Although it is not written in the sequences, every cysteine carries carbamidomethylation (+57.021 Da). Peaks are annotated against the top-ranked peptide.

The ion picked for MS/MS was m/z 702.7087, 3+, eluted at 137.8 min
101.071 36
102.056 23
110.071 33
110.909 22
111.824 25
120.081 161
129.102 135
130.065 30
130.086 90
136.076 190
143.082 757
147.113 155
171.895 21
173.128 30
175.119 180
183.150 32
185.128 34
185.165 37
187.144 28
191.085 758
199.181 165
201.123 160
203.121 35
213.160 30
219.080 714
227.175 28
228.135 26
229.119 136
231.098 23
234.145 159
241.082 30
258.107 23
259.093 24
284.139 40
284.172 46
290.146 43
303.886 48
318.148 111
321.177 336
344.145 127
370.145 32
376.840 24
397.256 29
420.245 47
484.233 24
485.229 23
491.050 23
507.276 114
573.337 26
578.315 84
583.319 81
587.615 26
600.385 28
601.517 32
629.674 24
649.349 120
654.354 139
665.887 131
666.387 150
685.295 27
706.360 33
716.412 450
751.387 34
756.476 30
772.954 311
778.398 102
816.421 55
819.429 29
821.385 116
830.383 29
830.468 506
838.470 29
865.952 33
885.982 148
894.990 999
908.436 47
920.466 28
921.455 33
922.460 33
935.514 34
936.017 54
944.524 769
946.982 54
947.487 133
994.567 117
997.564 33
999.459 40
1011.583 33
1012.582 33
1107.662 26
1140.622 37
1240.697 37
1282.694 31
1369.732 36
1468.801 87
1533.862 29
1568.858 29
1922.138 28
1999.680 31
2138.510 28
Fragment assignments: 147.11 is y1; 234.15 is y2; 321.18 is y3; 420.25 is y4; 507.28 is y5; 578.32 is y6; 649.35 is y7; 778.40 is y8; 665.89 is y13++; 716.41 is y14++; 772.95 is y15++; 830.47 is y16++; 894.99 is y17++; 944.52 is y18++; 219.08 is b2; 318.15 is b3; 129.10 is y1-H2O; 130.09 is y1-NH3; 885.98 is y17-H2O++; 935.51 is y18-H2O++; 936.02 is y18-NH3++; 191.09 is a2; 143.08 is int. AA; 199.18 is int. LL-CO; 201.12 is int. VE-CO; 227.18 is int. LL; 229.12 is int. VE; 344.15 is int. VED; 102.06 is imm(E); 666.39 is y13++ isotope
Peptide matches:
- SMVEDITGLRLLEAASVSSK [99%]
Modified residues: none
Formula: C89H156N24O32S
Calculated mass: 2105.1038 Da
Precursor mass error: +0.2 ppm
Intensity explained: 72%
Backbone bonds with an ion: 14 of 19
From protein: Desmoplakin (DSP, P15924)
Protein positions: 2792-2811
Organism: Homo sapiens
Measured neutral mass: 2105.104 Da
Order not fixed by the main ion series: S1-M2, G8-L12

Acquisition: Origin (species): Homo sapiens. Sample conditions: material: stimulated saliva; extract: LysC and trypsin digest; method: nano-LC C18 reversed phase, Q Exactive HF, top12 DDA HCD. Digestion: trypsin. Method used for fragmentation: HCD.